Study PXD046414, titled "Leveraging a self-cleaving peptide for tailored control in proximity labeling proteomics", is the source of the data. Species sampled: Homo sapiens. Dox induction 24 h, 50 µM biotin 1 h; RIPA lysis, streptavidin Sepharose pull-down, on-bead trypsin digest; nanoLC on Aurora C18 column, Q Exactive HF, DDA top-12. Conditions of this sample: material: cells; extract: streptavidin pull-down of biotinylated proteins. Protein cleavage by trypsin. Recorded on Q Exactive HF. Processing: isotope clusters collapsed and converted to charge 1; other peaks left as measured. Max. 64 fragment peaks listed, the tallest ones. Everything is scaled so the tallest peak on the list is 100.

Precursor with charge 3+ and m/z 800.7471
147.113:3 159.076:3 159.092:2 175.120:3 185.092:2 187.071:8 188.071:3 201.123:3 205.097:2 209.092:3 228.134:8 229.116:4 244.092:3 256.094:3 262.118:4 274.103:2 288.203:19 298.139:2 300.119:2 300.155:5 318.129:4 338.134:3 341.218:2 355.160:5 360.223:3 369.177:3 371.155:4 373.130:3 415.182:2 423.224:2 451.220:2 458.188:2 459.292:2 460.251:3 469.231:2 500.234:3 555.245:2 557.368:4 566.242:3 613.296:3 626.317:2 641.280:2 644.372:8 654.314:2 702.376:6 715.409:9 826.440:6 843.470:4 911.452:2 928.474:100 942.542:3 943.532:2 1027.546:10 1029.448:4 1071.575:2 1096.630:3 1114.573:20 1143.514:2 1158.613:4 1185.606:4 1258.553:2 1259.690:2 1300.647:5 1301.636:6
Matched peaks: 147.11: y1+ +K, 360.22: y3+ +NV, 459.29: y4+ +V, 644.37: y6+ +GQ, 715.41: y7+ +A, 843.47: y8+ +Q, 942.54: y9+ +V, 1071.58: y10+ +E, 318.13: b3+ +TTD, 826.44: y8-NH3+, 185.09: b2-H2O+, 300.12: b3-H2O+, 500.23: b5-H2O+
Interpretation: TTDLSIQSPSADLEVQAGQVNVK (probable)
Modified residues: none | Formula: C101H170N28O39 | Monoisotopic mass: 2399.2180 Da | Precursor mass error: +0.6 ppm | Matched intensity: 14% | Order taken from the database: T1-D3, L4-L13, G18-Q19, N21-V22